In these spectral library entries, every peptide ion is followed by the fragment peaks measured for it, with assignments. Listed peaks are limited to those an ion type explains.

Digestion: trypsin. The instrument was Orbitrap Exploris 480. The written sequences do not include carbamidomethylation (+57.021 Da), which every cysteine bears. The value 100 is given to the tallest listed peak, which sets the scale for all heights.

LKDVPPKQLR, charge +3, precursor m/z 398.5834
Peak: 101.071 / 3 [imm Q]
Peak: 101.108 / 4 [imm K]
Peak: 112.087 / 3 [imm R-NH3]
Peak: 158.092 / 4 [y1-NH3]
Peak: 169.134 / 4 [internal-VP-CO]
Peak: 175.119 / 17 [y1]
Peak: 187.107 / 22 [internal-DV-CO]
Peak: 197.129 / 3 [internal-VP]
Peak: 215.103 / 4 [internal-DV]
Peak: 226.155 / 5 [internal-PK]
Peak: 242.186 / 4 [b2]
Peak: 244.129 / 9 [internal-KD]
Peak: 288.203 / 3 [y2]
Peak: 321.208 / 14 [y5^2]
Peak: 323.209 / 6 [internal-PPK]
Peak: 339.203 / 4 [b3-H2O]
Peak: 343.195 / 10 [internal-KDV]
Peak: 357.215 / 8 [b3]
Peak: 360.886 / 4 [y9^3]
Peak: 369.734 / 100 [y6^2]
Peak: 416.261 / 19 [y3]
Peak: 419.271 / 6 [y7^2]
Peak: 428.287 / 3 [a4]
Peak: 456.282 / 5 [b4]
Peak: 476.782 / 4 [y8^2]
Peak: 540.827 / 23 [y9^2]
Peak: 544.353 / 15 [y4]
Peak: 553.341 / 3 [b5]
Peak: 641.408 / 49 [y5]
Peak: 721.433 / 4 [y6-NH3]
Peak: 738.463 / 54 [y6]
Peak: 837.524 / 7 [y7]
Peak: 952.559 / 8 [y8]
Posterior probability: 99%

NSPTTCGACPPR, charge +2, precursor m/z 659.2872
Peak: 129.066 / 10 [internal-GA]
Peak: 157.097 / 10 [internal-SP-CO]
Peak: 171.113 / 29 [internal-PT-CO]
Peak: 174.086 / 35 [a2]
Peak: 175.119 / 14 [y1]
Peak: 181.097 / 15 [internal-PT-H2O]
Peak: 185.092 / 10 [internal-SP]
Peak: 199.107 / 35 [internal-PT]
Peak: 202.082 / 25 [b2]
Peak: 272.173 / 9 [y2]
Peak: 299.135 / 8 [b3]
Peak: 352.198 / 8 [y3-NH3]
Peak: 369.224 / 47 [y3]
Peak: 409.179 / 17 [y7^2]
Peak: 459.702 / 8 [y8^2]
Peak: 529.253 / 23 [y4]
Peak: 558.751 / 76 [y10^2]
Peak: 600.295 / 16 [y5]
Peak: 657.315 / 75 [y6]
Peak: 817.345 / 83 [y7]
Peak: 918.388 / 100 [y8]
Peak: 1019.438 / 54 [y9]
Peak: 1116.493 / 65 [y10]
Posterior probability: 99%

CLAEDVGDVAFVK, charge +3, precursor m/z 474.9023
Peak: 102.055 / 6 [imm E]
Peak: 120.080 / 28 [imm F]
Peak: 129.102 / 100 [y1-H2O]
Peak: 130.086 / 19 [y1-NH3]
Peak: 133.043 / 8 [a1]
Peak: 147.112 / 25 [y1]
Peak: 157.097 / 12 [internal-VG]
Peak: 187.108 / 10 [internal-DV-CO]
Peak: 191.118 / 8 [internal-AF-CO]
Peak: 215.103 / 4 [internal-DV]
Peak: 219.113 / 9 [internal-AF]
Peak: 246.127 / 34 [a2]
Peak: 246.181 / 12 [y2]
Peak: 272.126 / 8 [internal-DVG]
Peak: 274.122 / 29 [b2]
Peak: 286.139 / 6 [internal-DVA]
Peak: 316.115 / 6 [internal-AED]
Peak: 343.162 / 8 [internal-GDVA]
Peak: 345.158 / 25 [b3]
Peak: 393.249 / 12 [y3]
Peak: 433.209 / 4 [internal-DVAF]
Peak: 464.285 / 28 [y4]
Peak: 563.357 / 15 [y5]
Peak: 589.224 / 35 [b5]
Peak: 678.382 / 13 [y6]
Peak: 735.398 / 22 [y7]
Posterior probability: 99%